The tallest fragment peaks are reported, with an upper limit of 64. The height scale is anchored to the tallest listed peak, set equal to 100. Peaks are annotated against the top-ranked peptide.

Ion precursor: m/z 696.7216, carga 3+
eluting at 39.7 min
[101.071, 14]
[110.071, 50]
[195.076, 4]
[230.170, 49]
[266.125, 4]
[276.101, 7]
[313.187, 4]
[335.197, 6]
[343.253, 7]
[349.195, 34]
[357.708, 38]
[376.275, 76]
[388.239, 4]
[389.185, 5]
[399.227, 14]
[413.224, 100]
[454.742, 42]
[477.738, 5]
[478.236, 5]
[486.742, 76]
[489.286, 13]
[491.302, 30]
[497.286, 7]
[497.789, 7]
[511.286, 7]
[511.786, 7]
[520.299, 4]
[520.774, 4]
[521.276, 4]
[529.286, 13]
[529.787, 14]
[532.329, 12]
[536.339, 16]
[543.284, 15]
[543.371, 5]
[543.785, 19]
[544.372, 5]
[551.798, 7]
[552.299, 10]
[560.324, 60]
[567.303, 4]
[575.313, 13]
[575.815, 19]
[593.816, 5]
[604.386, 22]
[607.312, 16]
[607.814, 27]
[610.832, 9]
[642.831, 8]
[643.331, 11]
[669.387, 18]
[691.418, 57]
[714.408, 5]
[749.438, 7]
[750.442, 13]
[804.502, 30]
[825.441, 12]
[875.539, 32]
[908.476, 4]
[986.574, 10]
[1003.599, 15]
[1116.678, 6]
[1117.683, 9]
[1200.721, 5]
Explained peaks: 101.071: immonium Q, 110.071: immonium H, 230.170: cleaved tag, 266.125: int HQ, 276.101: int QM(ox), 313.187: int IQA, 349.195: b(5) 2+, 376.275: y(1), 388.239: b(2), 389.185: int QM(ox)I, 413.224: b(6) 2+, 477.738: b(7)-H2O 2+, 478.236: b(7)-H2O 2+ isotope, 486.742: b(7) 2+, 489.286: b(3), 491.302: y(2), 532.329: a(4), 543.284: b(8) 2+, 543.785: b(8) 2+ isotope, 560.324: b(4), 604.386: y(3), 607.312: b(9) 2+, 642.831: b(10) 2+, 643.331: b(10) 2+ isotope, 691.418: y(4), 804.502: y(5), 825.441: b(6), 875.539: y(6), 908.476: b(7)-CH4SO, 986.574: y(7)-NH3, 1003.599: y(7), 1116.678: y(8)
Proposed sequence: (tmt)-GTTAHQM(ox)IQALSLDK(tmt) 0.99
Modified residues: a TMT 6/10/11-plex tag on the N-terminus, oxidation on M7 and a TMT 6/10/11-plex tag on K15
Molecular formula: C84[13C]8H156N22[15N]2O28S
Theoretical neutral mass: 2087.1451 Da
Mass error: -1.0 ppm
Explained intensity: 69%
Cleavages seen: 13 of 14
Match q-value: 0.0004
From protein: Serine (or cysteine) peptidase inhibitor, clade B, member 6b (Serpinb6b, A0A8I5ZQA7)
Residues: 47-61
Organism: Rattus norvegicus
Order not shown by the fragments: G1-T2

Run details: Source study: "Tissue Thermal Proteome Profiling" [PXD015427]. The sample derives from Rattus norvegicus. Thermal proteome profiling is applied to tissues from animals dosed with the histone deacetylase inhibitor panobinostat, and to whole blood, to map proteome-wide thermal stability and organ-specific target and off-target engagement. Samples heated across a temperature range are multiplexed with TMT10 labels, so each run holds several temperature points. Proteolysis was carried out with trypsin. These are HCD spectra acquired on Q Exactive.